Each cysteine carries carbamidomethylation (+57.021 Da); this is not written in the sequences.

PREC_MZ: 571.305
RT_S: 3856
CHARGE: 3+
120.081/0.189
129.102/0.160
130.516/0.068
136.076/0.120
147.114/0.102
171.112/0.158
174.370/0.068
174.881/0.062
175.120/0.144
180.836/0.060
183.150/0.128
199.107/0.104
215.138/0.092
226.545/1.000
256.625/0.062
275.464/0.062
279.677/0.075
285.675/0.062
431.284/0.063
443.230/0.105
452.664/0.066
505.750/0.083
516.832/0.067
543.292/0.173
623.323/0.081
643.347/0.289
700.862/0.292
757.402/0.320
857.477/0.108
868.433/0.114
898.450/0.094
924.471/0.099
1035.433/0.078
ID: TPLDSISIPDDLRNR, probability 0.99
Modified residues: none
Chemical formula: C72H122N22O26
Explained intensity: 37%
Bond coverage: 7 of 14
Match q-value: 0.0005
Source protein: CHAT domain-containing protein (FOMPIDRAFT_83684, S8FYU5)
Location: 651-665
Observed mass: 1710.893 Da
Ions assigned:
ion	m/z
y13++	757.40
y12++	700.86
y11++	643.35
y9++	543.29
a2+	171.11
y1+	175.12
y7-NH3+	868.43
y7++	443.23
b2+	199.11
y4++	279.68

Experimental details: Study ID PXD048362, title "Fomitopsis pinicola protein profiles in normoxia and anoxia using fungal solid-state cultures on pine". The sample is from Fomitopsis pinicola. Enzyme used for proteolysis: trypsin. The mass spectrometer was Orbitrap Exploris 480.